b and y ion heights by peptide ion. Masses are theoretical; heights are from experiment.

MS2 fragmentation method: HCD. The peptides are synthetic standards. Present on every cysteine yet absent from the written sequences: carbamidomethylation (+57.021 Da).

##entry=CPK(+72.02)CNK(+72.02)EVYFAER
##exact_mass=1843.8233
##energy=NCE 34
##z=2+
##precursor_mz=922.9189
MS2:
(913.441,100) y7
(1227.600,99) y9
(685.330,89) y5
(175.119,82) y1
(784.399,58) y6
(1113.557,56) y8
(522.267,56) y4
(375.199,44) y3
(304.162,20) y2
(732.280,16) b5
$$$$

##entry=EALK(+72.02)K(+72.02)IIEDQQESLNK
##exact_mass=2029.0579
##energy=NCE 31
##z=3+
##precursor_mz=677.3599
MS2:
(261.156,100) y2
(514.287,92) b4
(714.403,90) b5
(827.487,90) b6
(1090.501,82) y9
(461.272,68) y4
(961.458,63) y8
(590.314,55) y5
(147.113,38) y1
(201.087,37) b2
(846.432,34) y7
(357.705,34) b5 2+
(718.373,33) y6
(915.496,28) y14 2+
(1203.585,16) y10
(481.233,16) y8 2+
(374.240,10) y3
(423.719,9) y7 2+
(535.311,8) b8 2+
(602.296,6) y10 2+
(359.690,5) y6 2+
(1316.669,5) y11
(131.081,2) y2 2+
(1440.758,2) b11
(1516.785,2) y12
$$$$

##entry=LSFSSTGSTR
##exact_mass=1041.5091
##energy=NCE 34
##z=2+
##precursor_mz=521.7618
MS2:
(522.256,100) b5
(175.119,97) y1
(695.332,52) y7
(929.432,45) y9
(842.400,41) y8
(608.300,32) y6
(201.123,19) b2
(521.268,13) y5
(420.220,10) y4
(363.199,2) y3
$$$$

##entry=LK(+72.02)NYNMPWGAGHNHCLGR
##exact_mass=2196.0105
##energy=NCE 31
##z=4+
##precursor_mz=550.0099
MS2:
(314.207,100) b2
(705.357,16) b5
(175.119,14) y1
(428.250,14) b3
(591.314,11) b4
(836.397,7) b6
(893.416,7) y7
(539.752,7) y10 2+
(345.224,7) y3
(232.140,6) y2
(353.182,5) b5 2+
(360.170,4) y10 3+
(950.437,3) y8
(341.163,2) y9 3+
(475.722,2) y8 2+
(1078.496,1) y10
(317.484,1) y8 3+
(560.268,1) b8 2+
(498.228,1) y13 3+
(695.316,1) y17 3+
$$$$

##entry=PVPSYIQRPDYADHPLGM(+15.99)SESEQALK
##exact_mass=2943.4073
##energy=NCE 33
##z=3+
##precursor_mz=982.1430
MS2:
(197.128,100) b2
(653.321,86) y12 2+
(1307.598,73) b23 2+
(147.113,62) y1
(1305.635,58) y12
(1374.650,56) y24 2+
(1502.727,56) b13
(260.197,54) y2
(1208.583,43) y11
(1095.499,33) y10
(331.234,33) y3
(804.410,33) y7
(1153.600,33) b10
(1639.786,30) b14
$$$$

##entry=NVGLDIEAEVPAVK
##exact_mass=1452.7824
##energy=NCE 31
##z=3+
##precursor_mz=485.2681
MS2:
(741.378,100) b7
(414.271,27) y4
(713.419,17) y7
(214.119,13) b2
(513.340,11) y5
(499.251,9) b5
(642.382,8) y6
(246.181,8) y2
(147.113,7) y1
(357.213,5) y7 2+
(271.140,4) b3
(612.335,3) b6
(317.218,3) y3
(842.462,3) y8
(207.639,2) y4 2+
(478.277,2) y9 2+
(670.377,1) y13 2+
(384.224,1) b4
(812.415,1) b8
(159.113,1) y3 2+
(941.457,1) b9
$$$$

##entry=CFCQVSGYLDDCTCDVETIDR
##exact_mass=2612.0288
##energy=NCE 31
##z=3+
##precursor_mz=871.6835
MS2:
(175.119,100) y1
(308.106,8) b2
(504.278,7) y4
(633.320,6) y5
(695.264,5) b5
(732.389,5) y6
(1108.494,5) y9
(290.146,3) y2
(847.416,3) y7
(839.317,3) b7
(468.137,3) b3
(1007.446,3) y8
(1498.578,2) y12
(554.751,2) y9 2+
(1009.427,1) y17 2+
(596.196,1) b4
(1383.552,1) y11
(782.296,1) b6
$$$$

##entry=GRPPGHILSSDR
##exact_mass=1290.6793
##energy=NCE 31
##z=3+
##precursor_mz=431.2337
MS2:
(577.294,100) y5
(301.662,75) b6 2+
(602.316,54) b6
(464.210,47) y4
(414.222,44) y7 2+
(175.119,40) y1
(465.257,32) b5
(690.378,27) y6
(358.204,17) b7 2+
(559.291,8) b11 2+
(214.130,7) b2
(377.178,7) y3
(414.746,7) b8 2+
(491.259,5) y9 2+
(539.786,4) y10 2+
(311.183,3) b3
(458.262,2) b9 2+
(290.146,2) y2
(715.400,2) b7
(408.235,2) b4
(884.458,1) y8
(345.693,1) y6 2+
(442.733,1) y8 2+
(981.511,1) y9
(827.437,1) y7
$$$$

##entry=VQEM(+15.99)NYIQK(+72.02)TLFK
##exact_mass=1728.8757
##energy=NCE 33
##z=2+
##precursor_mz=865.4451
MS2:
(147.113,100) y1
(228.134,99) b2
(949.572,94) y7
(508.313,58) y4
(294.181,57) y2
(357.177,56) b3
(836.488,51) y6
(708.429,46) y5
(1226.678,26) y9
(407.265,24) y3
(1502.756,22) y11
$$$$

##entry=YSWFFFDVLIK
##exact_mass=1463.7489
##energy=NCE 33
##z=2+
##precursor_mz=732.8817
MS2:
(251.103,100) b2
(260.197,34) y2
(147.113,32) y1
(373.281,22) y3
(472.349,16) y4
(587.376,15) y5
$$$$

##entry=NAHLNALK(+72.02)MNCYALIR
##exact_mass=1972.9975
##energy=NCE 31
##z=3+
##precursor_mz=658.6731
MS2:
(175.119,100) y1
(621.310,43) b6
(635.388,37) y5
(323.146,36) b3
(734.394,32) b7
(288.203,26) y2
(550.273,24) b5
(472.324,20) y4
(436.230,18) b4
(934.510,15) b8
(533.279,10) b9 2+
(909.461,8) y7
(590.301,7) b10 2+
(186.087,7) b2
(467.759,5) b8 2+
(401.287,5) y3
(1424.739,4) y11
(894.966,3) y14 2+
(398.213,2) y6 2+
(843.908,1) b14 2+
$$$$